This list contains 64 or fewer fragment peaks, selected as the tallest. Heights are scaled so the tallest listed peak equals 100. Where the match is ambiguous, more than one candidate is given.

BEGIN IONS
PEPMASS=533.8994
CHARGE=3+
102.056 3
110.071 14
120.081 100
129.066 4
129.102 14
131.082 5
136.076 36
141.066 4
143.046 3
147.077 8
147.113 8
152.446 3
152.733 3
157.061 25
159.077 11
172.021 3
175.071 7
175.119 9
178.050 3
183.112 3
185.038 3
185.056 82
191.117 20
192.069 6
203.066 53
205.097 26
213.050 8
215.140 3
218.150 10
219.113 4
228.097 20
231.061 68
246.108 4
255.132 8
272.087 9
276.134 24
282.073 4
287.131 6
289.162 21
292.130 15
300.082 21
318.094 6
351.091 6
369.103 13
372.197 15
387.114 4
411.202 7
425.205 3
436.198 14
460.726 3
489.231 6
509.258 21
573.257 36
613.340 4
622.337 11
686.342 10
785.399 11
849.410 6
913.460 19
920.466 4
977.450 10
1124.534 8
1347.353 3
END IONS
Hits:
  DDSSAFGAYLHM[+15.9949]GGR (secure)
Mods: oxidation on M12; Explained intensity: 76%; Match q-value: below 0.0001; Species: Bacillus subtilis; Order not fixed by the main ion series: S4-A5
Annotation: imm(H) = 110.071, imm(F) = 120.081, internal GA = 129.066, internal SA-CO = 131.082, imm(Y) = 136.076, internal SA-H2O = 141.066, internal SS-CO = 147.077, internal SS-H2O = 157.061, internal SA = 159.077, internal SS = 175.071, y1 = 175.119, internal AF-CO = 191.117, a2 = 203.066, internal FG = 205.097, b2-H2O = 213.050, internal AF = 219.113, internal SSA-H2O = 228.097, b2 = 231.061, internal SSA = 246.108, y5-CH4SO++ = 255.132, internal AFG = 276.134, y5++ = 287.131, y3 = 289.162, internal GAY = 292.130, b3-H2O = 300.082, b3 = 318.094, y4-CH4SO = 372.197, b4-H2O = 387.114, y7++ = 425.205, y4 = 436.198, y8++ = 460.726, y9++ = 489.231, y5-CH4SO = 509.258, y5 = 573.257, y6 = 686.342, y7 = 849.410, y9-CH4SO = 913.460, y9 = 977.450, y10 = 1124.534

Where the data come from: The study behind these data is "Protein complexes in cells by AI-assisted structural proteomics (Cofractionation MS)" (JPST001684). Sample source (organism): Bacillus subtilis subsp. subtilis str. 168. Sample details: strain: 168. Cleavage enzyme: trypsin. Acquired on Q Exactive.